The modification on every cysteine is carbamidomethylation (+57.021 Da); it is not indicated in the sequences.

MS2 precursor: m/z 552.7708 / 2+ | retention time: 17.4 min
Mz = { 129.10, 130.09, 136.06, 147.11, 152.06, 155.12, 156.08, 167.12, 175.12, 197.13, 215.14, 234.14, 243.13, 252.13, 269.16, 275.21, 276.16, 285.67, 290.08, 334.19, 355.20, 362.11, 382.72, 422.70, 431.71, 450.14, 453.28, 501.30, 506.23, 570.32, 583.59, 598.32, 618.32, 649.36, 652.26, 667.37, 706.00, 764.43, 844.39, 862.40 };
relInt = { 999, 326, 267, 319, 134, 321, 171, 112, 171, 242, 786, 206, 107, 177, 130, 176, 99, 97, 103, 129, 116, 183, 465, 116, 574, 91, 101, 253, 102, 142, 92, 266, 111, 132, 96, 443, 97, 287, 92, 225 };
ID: (+26.02)-KNLACEESK, 0.75
Peak identities: 129.10 = y1-18, 130.09 = y1-17, 147.11 = y1, 155.12 = b1, 234.14 = y2, 252.13 = b2-17, 269.16 = b2, 453.28 = b4, 652.26 = y5

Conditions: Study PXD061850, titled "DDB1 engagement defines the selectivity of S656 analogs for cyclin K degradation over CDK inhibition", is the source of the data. Organism: Homo sapiens. Sample details: strain: OCI-AML5; material: cells. The digesting enzyme was trypsin. The fragmentation method was HCD, and the measurements were made on Q Exactive HF.